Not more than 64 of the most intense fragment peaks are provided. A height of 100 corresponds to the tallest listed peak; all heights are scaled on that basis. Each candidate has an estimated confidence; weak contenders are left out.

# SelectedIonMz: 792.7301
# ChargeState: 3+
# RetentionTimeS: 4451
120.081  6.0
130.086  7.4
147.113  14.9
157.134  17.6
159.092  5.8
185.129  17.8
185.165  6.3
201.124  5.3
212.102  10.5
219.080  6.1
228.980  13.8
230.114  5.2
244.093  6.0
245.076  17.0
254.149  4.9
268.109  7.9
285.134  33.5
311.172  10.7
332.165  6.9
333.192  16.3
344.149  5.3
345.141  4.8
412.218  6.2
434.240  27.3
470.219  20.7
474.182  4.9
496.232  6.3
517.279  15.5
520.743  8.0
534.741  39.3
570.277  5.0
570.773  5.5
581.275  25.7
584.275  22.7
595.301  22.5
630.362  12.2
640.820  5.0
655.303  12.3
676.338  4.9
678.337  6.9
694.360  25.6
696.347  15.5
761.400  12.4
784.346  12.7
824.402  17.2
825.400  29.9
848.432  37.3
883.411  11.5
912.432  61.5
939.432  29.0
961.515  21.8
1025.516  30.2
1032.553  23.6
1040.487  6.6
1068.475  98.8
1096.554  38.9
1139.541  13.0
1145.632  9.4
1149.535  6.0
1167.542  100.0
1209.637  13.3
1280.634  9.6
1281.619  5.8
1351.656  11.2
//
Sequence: FHPNVTQDEVIALSMIM[Oxidation]TWK
Match confidence: 0.99
Modifications: oxidation on M17
Formula: C107H166N26O31S2
Calculated mass: 2375.1654 Da
Explained intensity: 92%
Cleavages seen: 17 of 19
Measured neutral mass: 2375.168 Da
Residues whose order the peaks leave open: F1-H2, P3-N4
Assignments: 147.113 [y1+]; 333.192 [y2+]; 434.240 [y3+]; 581.275 [y4+]; 694.360 [y5+]; 825.400 [y6+]; 912.432 [y7+]; 1025.516 [y8+]; 1096.554 [y9+]; 1209.637 [y10+]; 285.134 [b2+]; 496.232 [b4+]; 595.301 [b5+]; 696.347 [b6+]; 824.402 [b7+]; 939.432 [b8+]; 470.219 [b8++]; 1068.475 [b9+]; 534.741 [b9++]; 1167.542 [b10+]; 584.275 [b10++]; 1280.634 [b11+]; 640.820 [b11++]; 1351.656 [b12+]; 676.338 [b12++]; 130.086 [y1-NH3+]; 517.279 [y4-CH4SO+]; 630.362 [y5-CH4SO+]; 761.400 [y6-CH4SO+]; 848.432 [y7-CH4SO+]; 961.515 [y8-CH4SO+]; 1032.553 [y9-CH4SO+]; 1145.632 [y10-CH4SO+]; 678.337 [b6-H2O+]; 1149.535 [b10-H2O+]; 1139.541 [a10+]; 157.134 [internal-IA-CO]; 185.129 [internal-IA]; 201.124 [internal-VT]; 212.102 [internal-PN]; 219.080 [internal-SM]; 230.114 [internal-TQ]; 244.093 [internal-QD]; 245.076 [internal-DE]; 311.172 [internal-PNV]; 332.165 [internal-LSM]; 345.141 [internal-TQD]; 412.218 [internal-PNVT]; 474.182 [internal-TQDE]; 655.303 [internal-PNVTQD]; 120.081 [immonium F]; 159.092 [immonium W]

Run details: Sample conditions: organism: Metallosphaera javensis; material: whole cells; treatment: none (host monoculture). Protease: trypsin. Spectra were recorded on Orbitrap Exploris 480 using HCD fragmentation.